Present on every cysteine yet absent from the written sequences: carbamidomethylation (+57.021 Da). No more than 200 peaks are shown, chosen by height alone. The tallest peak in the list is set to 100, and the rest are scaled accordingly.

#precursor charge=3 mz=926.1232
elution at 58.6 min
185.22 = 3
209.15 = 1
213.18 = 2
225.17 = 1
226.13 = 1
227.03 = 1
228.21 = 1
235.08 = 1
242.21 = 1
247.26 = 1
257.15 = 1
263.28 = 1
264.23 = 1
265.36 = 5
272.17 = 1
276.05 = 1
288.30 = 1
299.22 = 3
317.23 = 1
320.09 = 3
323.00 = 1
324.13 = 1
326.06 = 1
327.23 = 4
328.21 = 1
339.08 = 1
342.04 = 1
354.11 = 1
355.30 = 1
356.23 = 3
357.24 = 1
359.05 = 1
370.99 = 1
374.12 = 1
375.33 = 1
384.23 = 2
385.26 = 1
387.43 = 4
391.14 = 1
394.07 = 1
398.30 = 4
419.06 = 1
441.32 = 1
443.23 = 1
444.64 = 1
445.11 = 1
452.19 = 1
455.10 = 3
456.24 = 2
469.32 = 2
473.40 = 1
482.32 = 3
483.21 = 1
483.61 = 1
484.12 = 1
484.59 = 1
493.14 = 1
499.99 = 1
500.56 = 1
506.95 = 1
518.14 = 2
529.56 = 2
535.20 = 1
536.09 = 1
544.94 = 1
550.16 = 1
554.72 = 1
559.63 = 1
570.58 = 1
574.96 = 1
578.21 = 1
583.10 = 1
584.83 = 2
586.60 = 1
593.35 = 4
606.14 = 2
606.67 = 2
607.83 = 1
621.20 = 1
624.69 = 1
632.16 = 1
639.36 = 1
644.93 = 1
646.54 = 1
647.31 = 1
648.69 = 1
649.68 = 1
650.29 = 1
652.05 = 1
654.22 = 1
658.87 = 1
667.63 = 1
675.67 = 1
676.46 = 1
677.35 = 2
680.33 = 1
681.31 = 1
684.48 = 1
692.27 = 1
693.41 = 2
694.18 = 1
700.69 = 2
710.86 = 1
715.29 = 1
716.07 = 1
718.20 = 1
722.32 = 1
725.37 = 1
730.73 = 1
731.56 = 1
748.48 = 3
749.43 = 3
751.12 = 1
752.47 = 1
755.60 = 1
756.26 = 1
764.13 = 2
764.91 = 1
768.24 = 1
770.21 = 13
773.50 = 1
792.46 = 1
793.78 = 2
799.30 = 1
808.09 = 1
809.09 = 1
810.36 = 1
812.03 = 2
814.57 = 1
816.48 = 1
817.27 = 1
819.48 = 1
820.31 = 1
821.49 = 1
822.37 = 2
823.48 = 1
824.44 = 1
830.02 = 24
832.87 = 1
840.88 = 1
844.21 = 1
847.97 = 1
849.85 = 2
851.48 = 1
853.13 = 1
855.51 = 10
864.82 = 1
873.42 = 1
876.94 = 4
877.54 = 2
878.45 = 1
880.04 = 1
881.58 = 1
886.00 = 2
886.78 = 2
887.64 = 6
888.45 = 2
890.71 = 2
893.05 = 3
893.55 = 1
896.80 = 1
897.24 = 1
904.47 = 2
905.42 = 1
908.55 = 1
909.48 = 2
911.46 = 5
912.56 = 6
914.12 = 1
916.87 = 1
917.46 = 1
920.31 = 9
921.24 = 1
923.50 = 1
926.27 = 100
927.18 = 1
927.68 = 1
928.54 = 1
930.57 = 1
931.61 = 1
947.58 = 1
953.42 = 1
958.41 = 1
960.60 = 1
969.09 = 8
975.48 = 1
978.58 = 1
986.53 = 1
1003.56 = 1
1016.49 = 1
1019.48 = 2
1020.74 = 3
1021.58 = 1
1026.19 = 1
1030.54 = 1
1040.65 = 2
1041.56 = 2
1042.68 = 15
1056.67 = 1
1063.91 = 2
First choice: VINAAHSFYN(deam)GTTTLPISDEDRTPR 90%
Modified residues: deamidation on N10
Mass error: +0.5 ppm
Cleavages seen: 13 of 24
Species: Mus musculus
Precursor neutral mass: 2775.348 Da
Peak identities:
272.17,y2
265.36,y4²⁺
387.43,y6²⁺
593.35,y10²⁺
700.69,y12²⁺
830.02,y15²⁺
887.64,y16²⁺
969.09,y17²⁺
1042.68,y18²⁺
770.21,y20³⁺
855.51,y23³⁺
213.18,b2
327.23,b3
398.30,b4
469.32,b5
693.41,b7
356.23,y3-NH3
185.22,a2
299.22,a3
920.31,precursor-H2O³⁺

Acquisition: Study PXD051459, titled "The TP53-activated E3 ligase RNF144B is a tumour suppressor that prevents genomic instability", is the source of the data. The material is from Mus musculus. Conditions of this sample: material: oncogene-expressing (E1A, HRas G12V) mouse embryonic fibroblasts; genotype: Rnf144b knockdown (shRNA); medium: DMEM with 10% FBS. The digest was prepared with trypsin. Precursors were fragmented using HCD; instrument: Orbitrap Eclipse. Fragment m/z values are accurate only to about 0.5.